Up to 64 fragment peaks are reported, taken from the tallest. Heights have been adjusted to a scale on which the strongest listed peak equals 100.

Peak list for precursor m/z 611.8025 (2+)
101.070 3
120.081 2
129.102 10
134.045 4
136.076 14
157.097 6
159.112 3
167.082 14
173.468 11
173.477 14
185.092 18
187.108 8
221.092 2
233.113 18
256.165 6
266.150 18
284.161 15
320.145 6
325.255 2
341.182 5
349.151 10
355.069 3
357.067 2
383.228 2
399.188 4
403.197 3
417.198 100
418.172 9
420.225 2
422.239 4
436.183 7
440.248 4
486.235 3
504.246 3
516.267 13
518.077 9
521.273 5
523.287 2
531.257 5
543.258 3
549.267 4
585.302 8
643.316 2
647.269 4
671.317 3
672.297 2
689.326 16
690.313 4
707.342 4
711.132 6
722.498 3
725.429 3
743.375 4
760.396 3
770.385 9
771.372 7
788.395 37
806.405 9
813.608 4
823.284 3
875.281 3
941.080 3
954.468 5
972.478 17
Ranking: {"YGQSIGTVPSVD": "99%"}
Modifications: none; Molecular formula: C53H83N13O20; Calculated mass: 1221.5877 Da; Share of listed intensity explained: 70%; Cleavages seen: 9 of 11; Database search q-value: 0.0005; Species: Homo sapiens; Observed mass: 1221.590 Da
What each peak is:
101.070 → immonium Q
134.045 → y1
136.076 → immonium Y
157.097 → internal PS-CO
159.112 → internal SV-CO
167.082 → internal PS-H2O
185.092 → internal PS
187.108 → internal SV
221.092 → b2
233.113 → y2
266.150 → internal VPS-H2O
284.161 → internal VPS
320.145 → y3
349.151 → b3
383.228 → internal VPSV
399.188 → y4-H2O
417.198 → y4
418.172 → b4-H2O
436.183 → b4
516.267 → y5
521.273 → a5
531.257 → b5-H2O
549.267 → b5
689.326 → b7-H2O
690.313 → b7-NH3
707.342 → b7
788.395 → b8-H2O
806.405 → b8
972.478 → b10-H2O

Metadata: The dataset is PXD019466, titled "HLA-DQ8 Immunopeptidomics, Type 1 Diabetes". The sample originates from Homo sapiens. Cells lysed, HLA-DQ purified with anti-DQ antibody (SPV-L3), peptides eluted with acetic acid, RP-HPLC fractionated, concatenated fractions analysed by nanoLC on Orbitrap Fusion, data-dependent acquisition. Experimental condition: material: B lymphoblastoid cells (EBV-transformed), HLA-DQ8 immunopurified peptides; extract: anti-HLA-DQ immunoaffinity, acid elution. The peptides were not produced by a protease digestion step. These spectra were measured on Orbitrap Fusion.